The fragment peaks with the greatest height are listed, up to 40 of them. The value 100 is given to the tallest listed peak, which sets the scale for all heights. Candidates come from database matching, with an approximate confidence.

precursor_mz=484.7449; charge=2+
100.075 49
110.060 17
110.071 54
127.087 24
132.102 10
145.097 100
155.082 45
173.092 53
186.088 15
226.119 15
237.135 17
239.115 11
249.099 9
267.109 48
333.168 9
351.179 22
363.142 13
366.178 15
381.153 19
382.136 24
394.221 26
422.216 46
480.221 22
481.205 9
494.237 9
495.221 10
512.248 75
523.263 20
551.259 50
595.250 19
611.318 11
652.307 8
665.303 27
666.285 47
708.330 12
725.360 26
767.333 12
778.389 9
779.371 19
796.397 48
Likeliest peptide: ATANVHENL (99%)
Modifications: none
Monoisotopic mass: 967.4723 Da
Precursor mass error: +3.0 ppm
Matched intensity: 68%
Backbone bonds with an ion: 5 of 8
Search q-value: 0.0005
Protein match: LON peptidase N-terminal domain and RING finger protein 2 (LONRF2, Q1L5Z9)
Measured neutral mass: 967.475 Da
Order not shown by the fragments: A1-T2, H6-N8
Interpreted peaks: 132.102 y1 +L | 512.248 y4 +HEN | 611.318 y5 +V | 725.360 y6 +N | 796.397 y7 +A | 173.092 b2 +AT | 494.237 y4-H2O | 495.221 y4-NH3 | 708.330 y6-NH3 | 778.389 y7-H2O | 779.371 y7-NH3 | 155.082 b2-H2O | 226.119 b3-H2O | 145.097 a2 | 186.088 internal-AN | 237.135 internal-VH | 239.115 internal-HE-CO | 249.099 internal-HE-H2O | 267.109 internal-HE | 351.179 internal-NVH | 363.142 internal-HEN-H2O | 366.178 internal-VHE | 381.153 internal-HEN | 422.216 internal-ANVH | 480.221 internal-NVHE | 110.071 immonium H

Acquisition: Organism(s): Homo sapiens. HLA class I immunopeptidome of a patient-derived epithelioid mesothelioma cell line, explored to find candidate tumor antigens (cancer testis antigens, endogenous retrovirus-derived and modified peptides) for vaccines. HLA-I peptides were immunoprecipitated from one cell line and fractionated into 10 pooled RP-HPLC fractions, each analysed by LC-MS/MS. Measurement was carried out with no protease digestion. Instrument = Orbitrap Fusion.